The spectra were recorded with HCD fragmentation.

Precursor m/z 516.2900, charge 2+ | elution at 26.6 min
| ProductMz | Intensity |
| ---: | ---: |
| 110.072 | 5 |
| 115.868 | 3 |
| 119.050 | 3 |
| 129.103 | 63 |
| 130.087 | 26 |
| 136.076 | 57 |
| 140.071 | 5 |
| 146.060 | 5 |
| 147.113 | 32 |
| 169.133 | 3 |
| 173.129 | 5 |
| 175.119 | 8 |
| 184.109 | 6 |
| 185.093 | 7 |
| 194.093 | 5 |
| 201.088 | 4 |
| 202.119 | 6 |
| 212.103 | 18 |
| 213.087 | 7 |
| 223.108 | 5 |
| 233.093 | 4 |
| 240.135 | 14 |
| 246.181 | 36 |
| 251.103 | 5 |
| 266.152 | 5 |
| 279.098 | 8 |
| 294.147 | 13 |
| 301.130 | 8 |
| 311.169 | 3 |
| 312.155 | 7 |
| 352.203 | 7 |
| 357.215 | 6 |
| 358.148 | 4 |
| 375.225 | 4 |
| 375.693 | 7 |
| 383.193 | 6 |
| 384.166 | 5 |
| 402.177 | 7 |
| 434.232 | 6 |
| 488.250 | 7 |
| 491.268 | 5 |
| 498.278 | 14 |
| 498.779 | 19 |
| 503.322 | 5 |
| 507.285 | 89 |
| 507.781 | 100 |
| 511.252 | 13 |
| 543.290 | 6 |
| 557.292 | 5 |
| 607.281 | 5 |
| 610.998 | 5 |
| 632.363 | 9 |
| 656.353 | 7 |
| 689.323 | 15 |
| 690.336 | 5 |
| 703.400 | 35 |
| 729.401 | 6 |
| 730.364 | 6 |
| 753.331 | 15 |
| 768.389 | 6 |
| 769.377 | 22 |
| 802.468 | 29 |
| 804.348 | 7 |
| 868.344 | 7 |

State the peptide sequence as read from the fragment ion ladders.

The neutral mass is 1030.565 Da for the 2+ precursor at m/z 516.2900.

Reading the y ions from the C-terminus, with water plus a proton (19.018) as the start:
y1 147.113: +128.095 = K
y2 246.181: +99.068 = V
y3 375.225: +129.044 = E
y4 503.322: +128.097 = K
y5 632.363: +129.041 = E
y6 703.400: +71.037 = A
y7 802.468: +99.068 = V
Taking the last y ion from MH+ leaves 229.10 = a gap, perhaps Q + T

That gives [229.10]VAEKEVK; these steps do not settle the rest.

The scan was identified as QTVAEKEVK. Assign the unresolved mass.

229.10 Da is QT, whose residues add up to 229.106.
Whole peptide: calculated 1030.566 Da, measured 1030.565.

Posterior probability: 99%
Assignments: 147.113 = y1, 246.181 = y2, 375.225 = y3, 503.322 = y4, 632.363 = y5, 703.400 = y6, 352.203 = y6²⁺, 802.468 = y7, 129.103 = y1-H2O, 130.087 = y1-NH3, 357.215 = y3-H2O, 212.103 = b2-H2O, 213.087 = b2-NH3, 311.169 = b3-H2O, 312.155 = b3-NH3, 383.193 = b4-NH3, 511.252 = b5-H2O, 768.389 = b7-H2O, 769.377 = b7-NH3, 434.232 = b8-H2O²⁺, 202.119 = a2, 507.285 = prec-H2O²⁺, 507.781 = prec-NH3²⁺, 201.088 = internal AE